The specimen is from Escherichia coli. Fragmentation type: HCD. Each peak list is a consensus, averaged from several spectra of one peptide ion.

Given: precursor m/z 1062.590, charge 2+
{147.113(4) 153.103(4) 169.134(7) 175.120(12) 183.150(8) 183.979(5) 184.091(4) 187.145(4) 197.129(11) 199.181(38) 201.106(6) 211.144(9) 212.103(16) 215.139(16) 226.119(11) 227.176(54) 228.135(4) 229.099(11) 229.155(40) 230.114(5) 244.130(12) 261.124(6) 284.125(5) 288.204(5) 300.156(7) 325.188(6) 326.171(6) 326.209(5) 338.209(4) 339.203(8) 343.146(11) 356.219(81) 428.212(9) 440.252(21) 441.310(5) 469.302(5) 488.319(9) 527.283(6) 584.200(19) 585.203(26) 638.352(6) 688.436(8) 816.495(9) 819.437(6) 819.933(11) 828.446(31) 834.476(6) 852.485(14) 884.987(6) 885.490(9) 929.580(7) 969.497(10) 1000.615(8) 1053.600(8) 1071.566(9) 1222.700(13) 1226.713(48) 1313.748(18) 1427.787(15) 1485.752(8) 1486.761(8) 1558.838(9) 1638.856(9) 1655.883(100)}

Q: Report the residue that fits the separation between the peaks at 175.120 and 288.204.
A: gap=113.084; residue=leucine or isoleucine (L/I); residue mass=113.084

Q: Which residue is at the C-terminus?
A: R, that is, arginine.

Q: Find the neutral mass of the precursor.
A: 2123.165 Da, i.e. (m/z − 1.00728) × 2.

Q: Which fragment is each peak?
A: y1+ +R 175.120, y2+ +L 288.204, y4+ +SL 488.319, y6+ +SI 688.436, y7+ +Q 816.495, y8+ +L 929.580, y9+ +A 1000.615, y11+ +PE 1226.713, y12+ +S 1313.748, y13+ +N 1427.787, y14+ +M 1558.838, y15+ +P 1655.883, y15++ 828.446, y16++ +I 884.987, b2+ +LI 227.176, b3+ +E 356.219, b4+ +I 469.302, y15-NH3+ 1638.856, y15-H2O++ 819.437, y15-NH3++ 819.933, b3-H2O+ 338.209, a2+ 199.181, a4+ 441.310, IP-CO internal 183.150, PM-CO internal 201.106, IP internal 211.144, PM internal 229.099, PMN internal 343.146, y16++ M+1 885.490

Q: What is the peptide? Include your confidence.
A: LIEIPMNSPEALQSISLLR
Confidence: 99%

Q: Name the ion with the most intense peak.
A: The identity of the m/z 1655.883 peak is y15+: the last 15 residues (PMNSPEALQSISLLR), charge 1+.

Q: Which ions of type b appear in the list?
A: b2, b3 and b4.

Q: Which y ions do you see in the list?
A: y1, y2, y4, y6, y7, y8, y9, y11, y12, y13, y14, y15 and y16.

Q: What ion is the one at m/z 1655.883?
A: m/z 1655.883 is due to y15+, that is, the last 15 residues (PMNSPEALQSISLLR), charge 1+.